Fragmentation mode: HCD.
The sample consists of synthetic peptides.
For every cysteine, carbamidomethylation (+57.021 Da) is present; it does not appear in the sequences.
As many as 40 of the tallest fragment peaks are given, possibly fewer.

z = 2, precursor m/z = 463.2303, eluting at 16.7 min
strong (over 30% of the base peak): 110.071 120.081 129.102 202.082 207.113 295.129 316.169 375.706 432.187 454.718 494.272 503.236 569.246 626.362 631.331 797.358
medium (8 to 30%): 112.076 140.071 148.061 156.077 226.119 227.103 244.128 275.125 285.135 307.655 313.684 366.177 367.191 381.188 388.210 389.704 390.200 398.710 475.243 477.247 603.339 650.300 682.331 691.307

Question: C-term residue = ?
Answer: Glutamate, E.

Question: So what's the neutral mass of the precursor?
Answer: Take the m/z, subtract 1.00728, multiply what remains by 2, and you get 924.446 Da.

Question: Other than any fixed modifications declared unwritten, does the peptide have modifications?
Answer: No, none to report.

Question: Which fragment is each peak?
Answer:
| m/z | ion |
|---|---|
| 432.187 | y3 |
| 120.081 | F immonium |
| 797.358 | y6 |
| 295.129 | y2 |
| 110.071 | H immonium |
| 631.331 | b5 |
| 454.718 | p-NH3^2 |
| 494.272 | b4 |
| 569.246 | y4 |
| 503.236 | internal-DIHH |
| 316.169 | b5^2 |
| 275.125 | internal-HH |
| 366.177 | internal-DIH |
| 682.331 | y5 |
| 389.704 | b6^2 |
| 285.135 | internal-HF |
| 148.061 | y1 |
| 477.247 | b4-NH3 |
| 603.339 | a5 |
| 307.655 | b5-NH3^2 |
| 388.210 | internal-IHH |
| 381.188 | b6-NH3^2 |
| 227.103 | b2-NH3 |
| 226.119 | b2-H2O |
| 244.128 | b2 |

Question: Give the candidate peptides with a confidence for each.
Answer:
#1 KDIHHFE | 0.99

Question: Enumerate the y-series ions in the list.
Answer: y1, y2, y3, y4, y5 and y6.